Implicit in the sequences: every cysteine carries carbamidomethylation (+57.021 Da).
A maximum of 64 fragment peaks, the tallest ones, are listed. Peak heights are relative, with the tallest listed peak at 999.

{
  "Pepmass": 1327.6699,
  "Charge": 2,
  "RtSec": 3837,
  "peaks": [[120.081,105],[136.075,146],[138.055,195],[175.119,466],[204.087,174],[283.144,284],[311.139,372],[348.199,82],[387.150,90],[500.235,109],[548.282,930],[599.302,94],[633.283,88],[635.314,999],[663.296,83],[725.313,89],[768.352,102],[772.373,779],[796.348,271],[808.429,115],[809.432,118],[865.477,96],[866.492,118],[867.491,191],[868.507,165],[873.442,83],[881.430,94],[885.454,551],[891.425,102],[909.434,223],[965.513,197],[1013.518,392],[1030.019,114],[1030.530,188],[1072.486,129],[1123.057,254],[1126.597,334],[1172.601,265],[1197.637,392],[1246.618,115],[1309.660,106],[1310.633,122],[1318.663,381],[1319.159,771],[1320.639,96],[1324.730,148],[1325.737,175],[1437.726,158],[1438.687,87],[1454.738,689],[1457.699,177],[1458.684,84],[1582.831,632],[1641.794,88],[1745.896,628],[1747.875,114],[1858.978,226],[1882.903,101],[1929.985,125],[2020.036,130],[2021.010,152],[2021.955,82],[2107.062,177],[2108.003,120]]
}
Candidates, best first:
- YFVGEEALYKQEALQLHSPFER (99%)
Modified residues: none; Chemical formula: C123H180N30O36; Share of listed intensity explained: 75%; Bonds covered: 15 of 21; Neutral mass: 2653.325 Da; Order not shown by the fragments: Y1-F2, G4-E6, Q11-E12, P19-E21
Assignments: {"y1": 175.119, "y4": 548.282, "y5": 635.314, "y6": 772.373, "y7": 885.454, "y8": 1013.518, "y9": 1126.597, "y10": 1197.637, "y12": 1454.738, "y13": 1582.831, "y14": 1745.896, "y14++": 873.442, "y15": 1858.978, "y16++": 965.513, "y19++": 1123.057, "y20++": 1172.601, "b2": 311.139, "b6": 725.313, "b7": 796.348, "b8": 909.434, "b9": 1072.486, "b12": 1457.699, "b18": 2107.062, "y11-NH3": 1309.660, "b8-H2O": 891.425, "b11-H2O": 1310.633, "a2": 283.144, "a7": 768.352, "prec-H2O++": 1318.663, "prec-NH3++": 1319.159, "int GEEA": 387.150, "Imm-F": 120.081, "Imm-Y": 136.075}

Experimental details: organism=Homo sapiens. Sample conditions: material: ejaculated spermatozoa. Digestion enzyme: trypsin. Peptide fragmentation: HCD.